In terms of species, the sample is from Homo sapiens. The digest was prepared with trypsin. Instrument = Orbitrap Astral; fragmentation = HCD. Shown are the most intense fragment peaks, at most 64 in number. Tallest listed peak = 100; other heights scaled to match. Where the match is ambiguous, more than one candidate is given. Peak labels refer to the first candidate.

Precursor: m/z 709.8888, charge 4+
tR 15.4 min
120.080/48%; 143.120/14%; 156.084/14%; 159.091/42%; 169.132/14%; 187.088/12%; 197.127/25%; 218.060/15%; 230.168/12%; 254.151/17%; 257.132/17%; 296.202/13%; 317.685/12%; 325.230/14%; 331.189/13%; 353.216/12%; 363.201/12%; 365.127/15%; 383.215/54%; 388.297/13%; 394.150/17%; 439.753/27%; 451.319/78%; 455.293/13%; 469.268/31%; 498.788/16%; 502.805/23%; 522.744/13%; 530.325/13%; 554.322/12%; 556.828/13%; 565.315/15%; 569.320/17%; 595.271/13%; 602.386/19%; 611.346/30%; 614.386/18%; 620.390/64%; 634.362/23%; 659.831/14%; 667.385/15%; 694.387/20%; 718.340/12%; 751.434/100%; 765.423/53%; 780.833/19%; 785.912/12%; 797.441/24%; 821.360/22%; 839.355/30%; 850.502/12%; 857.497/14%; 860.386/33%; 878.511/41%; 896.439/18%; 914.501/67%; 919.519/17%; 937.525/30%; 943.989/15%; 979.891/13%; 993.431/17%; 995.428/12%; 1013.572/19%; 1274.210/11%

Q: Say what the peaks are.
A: y1+ (451.319) | y2+ (614.386) | y4+ (857.497) | y5+ (914.501) | y6+ (1013.572) | y7++ (556.828) | b3+ (620.390) | b4+ (751.434) | b5+ (850.502) | b6+ (937.525) | b3-H2O+ (602.386) | b6-H2O+ (919.519) | internal VGP (254.151) | internal VGPV (353.216) | internal C(cam)GF (365.127) | immonium F (120.080) | immonium W (159.091)

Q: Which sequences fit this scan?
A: (tmtpro)-TLTMVSLGC(cam)GFVGPVVGGWYK(tmtpro)
Chance of being right: 99%

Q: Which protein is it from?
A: Mitochondrial inner membrane protein Mpv17 (MPV17, P39210), residues 51 to 71.

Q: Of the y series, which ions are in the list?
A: y1, y2, y4, y5, y6 and y7.

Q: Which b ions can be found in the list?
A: b3, b4, b5 and b6.

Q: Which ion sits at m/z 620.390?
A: m/z 620.390 is due to b3+, that is, the first 3 residues (TLT), charge 1+.